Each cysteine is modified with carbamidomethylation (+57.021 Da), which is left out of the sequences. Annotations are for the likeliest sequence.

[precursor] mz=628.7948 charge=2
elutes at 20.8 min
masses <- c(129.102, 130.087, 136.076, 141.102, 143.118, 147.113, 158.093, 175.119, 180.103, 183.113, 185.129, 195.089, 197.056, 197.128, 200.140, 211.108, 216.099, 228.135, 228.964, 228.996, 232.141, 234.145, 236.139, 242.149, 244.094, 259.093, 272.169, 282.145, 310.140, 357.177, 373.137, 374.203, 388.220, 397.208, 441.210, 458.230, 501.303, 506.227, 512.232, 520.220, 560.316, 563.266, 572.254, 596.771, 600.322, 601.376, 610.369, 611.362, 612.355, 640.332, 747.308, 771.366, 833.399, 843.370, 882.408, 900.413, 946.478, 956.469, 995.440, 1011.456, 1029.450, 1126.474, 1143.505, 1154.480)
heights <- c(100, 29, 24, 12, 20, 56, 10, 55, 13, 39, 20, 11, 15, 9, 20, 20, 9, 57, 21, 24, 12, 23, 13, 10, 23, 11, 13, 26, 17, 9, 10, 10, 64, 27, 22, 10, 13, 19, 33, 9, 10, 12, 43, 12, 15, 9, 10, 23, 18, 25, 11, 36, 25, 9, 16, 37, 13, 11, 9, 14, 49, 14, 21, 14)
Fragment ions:
147.113	y1
234.145	y2
397.208	y3
512.232	y4
640.332	y5
771.366	y6
900.413	y7
1029.450	y8
1143.505	y9
572.254	y9^2+
228.135	b2
357.177	b3
129.102	y1-H2O
130.087	y1-NH3
882.408	y7-H2O
506.227	y8-H2O^2+
1126.474	y9-NH3
211.108	b2-NH3
200.140	a2
216.099	NE-CO internal
244.094	NE internal
259.093	EE internal
373.137	NEE internal
136.076	immonium Y
Candidate: LNEEMKDYSK
Confidence: almost certain
Lower-ranked matches: n/a
Modifications: none | Molecular formula: C53H85N13O20S | Monoisotopic mass: 1255.5755 Da | Share of listed intensity explained: 51% | Bond coverage: 9 of 9 | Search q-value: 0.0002 | Order not fixed by the main ion series: none

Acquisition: Sample conditions: organism: Metallosphaera javensis; material: whole cells; treatment: none (host monoculture). Proteolysis: trypsin. How were the spectra acquired? On Orbitrap Exploris 480, using HCD.